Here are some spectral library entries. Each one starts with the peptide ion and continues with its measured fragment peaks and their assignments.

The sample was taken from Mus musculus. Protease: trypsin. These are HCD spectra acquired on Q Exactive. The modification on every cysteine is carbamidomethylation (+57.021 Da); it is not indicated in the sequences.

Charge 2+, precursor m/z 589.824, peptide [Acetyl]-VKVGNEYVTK
84.081: 414 imm(K-NH3)
86.097: 277
104.107: 86
110.071: 70
114.091: 190 a1
125.107: 76
126.091: 84
129.102: 663 y1-H2O
130.086: 140 y1-NH3
136.075: 215 imm(Y)
147.112: 249 y1
157.133: 114
171.112: 999
173.128: 89
175.118: 117
185.128: 180
205.427: 194
205.439: 170
224.175: 591
248.159: 225 y2
252.170: 152 b2-H2O
253.154: 101 b2-NH3
258.144: 106
270.180: 108 b2
276.154: 168
298.175: 71
314.170: 73
347.228: 126 y3
387.187: 116
388.189: 198
406.199: 106
464.178: 80 int(GNEY)
510.292: 93 y4
518.224: 69
519.284: 76 y9 2+
546.215: 88
563.245: 93
810.397: 350 y7
865.404: 98
909.465: 554 y8
Est. probability: 85%